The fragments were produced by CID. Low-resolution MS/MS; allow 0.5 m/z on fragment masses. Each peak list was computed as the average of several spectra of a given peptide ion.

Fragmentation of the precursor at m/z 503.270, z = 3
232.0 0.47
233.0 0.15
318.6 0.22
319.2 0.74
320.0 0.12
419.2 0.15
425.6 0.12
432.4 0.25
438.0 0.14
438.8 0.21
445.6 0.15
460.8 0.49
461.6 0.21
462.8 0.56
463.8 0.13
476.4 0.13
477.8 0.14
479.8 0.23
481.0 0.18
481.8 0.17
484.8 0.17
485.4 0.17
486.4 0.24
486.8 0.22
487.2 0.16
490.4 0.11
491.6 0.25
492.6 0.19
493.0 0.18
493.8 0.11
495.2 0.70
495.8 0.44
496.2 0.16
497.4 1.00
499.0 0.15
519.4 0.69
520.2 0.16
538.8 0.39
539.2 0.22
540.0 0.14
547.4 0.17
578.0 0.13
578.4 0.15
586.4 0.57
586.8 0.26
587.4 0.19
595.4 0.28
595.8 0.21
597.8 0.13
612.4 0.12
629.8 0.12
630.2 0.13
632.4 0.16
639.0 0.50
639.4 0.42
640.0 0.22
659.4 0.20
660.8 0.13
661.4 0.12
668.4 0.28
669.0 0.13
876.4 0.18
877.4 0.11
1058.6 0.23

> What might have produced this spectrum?
TALSSSTDLLSLSGR (prob. 0.99)

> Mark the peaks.
232.0 [y2] | 319.2 [y3] | 432.4 [y4] | 519.4 [y5] | 632.4 [y6] | 668.4 [y13^2] | 547.4 [b6] | 876.4 [b9] | 438.8 [b9^2] | 495.2 [b10^2] | 538.8 [b11^2] | 595.4 [b12^2] | 639.0 [b13^2] | 586.4 [b12-H2O^2] | 497.4 [parent-H2O^3] | 877.4 [b9 M+1]

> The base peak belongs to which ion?
The ion parent-H2O^3 accounts for m/z 497.4: the whole peptide after loss of water.

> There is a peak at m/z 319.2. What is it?
The peak at m/z 319.2 comes from y3, that is, the last 3 residues (SGR), charge 1+.

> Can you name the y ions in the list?
y2, y3, y4, y5, y6 and y13.